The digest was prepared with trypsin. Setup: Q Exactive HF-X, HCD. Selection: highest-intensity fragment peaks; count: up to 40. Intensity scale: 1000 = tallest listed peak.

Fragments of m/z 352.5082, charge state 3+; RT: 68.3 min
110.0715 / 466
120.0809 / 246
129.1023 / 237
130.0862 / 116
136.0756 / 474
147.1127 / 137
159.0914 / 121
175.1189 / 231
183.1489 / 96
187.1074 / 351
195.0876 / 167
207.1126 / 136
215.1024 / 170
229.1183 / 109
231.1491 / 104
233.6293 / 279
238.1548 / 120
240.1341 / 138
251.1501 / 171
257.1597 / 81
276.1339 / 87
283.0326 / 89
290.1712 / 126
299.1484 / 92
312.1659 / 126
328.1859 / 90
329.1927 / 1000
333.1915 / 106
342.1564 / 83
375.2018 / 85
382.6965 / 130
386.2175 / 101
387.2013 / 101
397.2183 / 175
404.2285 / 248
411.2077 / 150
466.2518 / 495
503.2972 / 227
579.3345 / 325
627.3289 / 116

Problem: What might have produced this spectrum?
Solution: AYGHFFWK
Estimated confidence: secure, 99%
Next best: nothing close

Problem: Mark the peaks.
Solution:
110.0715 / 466 [imm. H]
120.0809 / 246 [imm. F]
129.1023 / 237 [y1-18]
130.0862 / 116 [y1-17]
136.0756 / 474 [imm. Y]
147.1127 / 137 [y1]
159.0914 / 121 [imm. W]
175.1189 / 231 [n/a]
183.1489 / 96 [n/a]
187.1074 / 351 [n/a]
195.0876 / 167 [n/a]
207.1126 / 136 [a2]
215.1024 / 170 [n/a]
229.1183 / 109 [n/a]
231.1491 / 104 [n/a]
233.6293 / 279 [n/a]
238.1548 / 120 [n/a]
240.1341 / 138 [n/a]
251.1501 / 171 [n/a]
257.1597 / 81 [n/a]
276.1339 / 87 [n/a]
283.0326 / 89 [n/a]
290.1712 / 126 [n/a]
299.1484 / 92 [n/a]
312.1659 / 126 [n/a]
328.1859 / 90 [n/a]
329.1927 / 1000 [n/a]
333.1915 / 106 [y2]
342.1564 / 83 [int GHF]
375.2018 / 85 [n/a]
382.6965 / 130 [y5^2]
386.2175 / 101 [n/a]
387.2013 / 101 [n/a]
397.2183 / 175 [n/a]
404.2285 / 248 [n/a]
411.2077 / 150 [y6^2]
466.2518 / 495 [n/a]
503.2972 / 227 [n/a]
579.3345 / 325 [n/a]
627.3289 / 116 [y4]

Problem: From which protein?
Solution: Uncharacterized protein (A0A0F7SHP9), residues 132 to 139.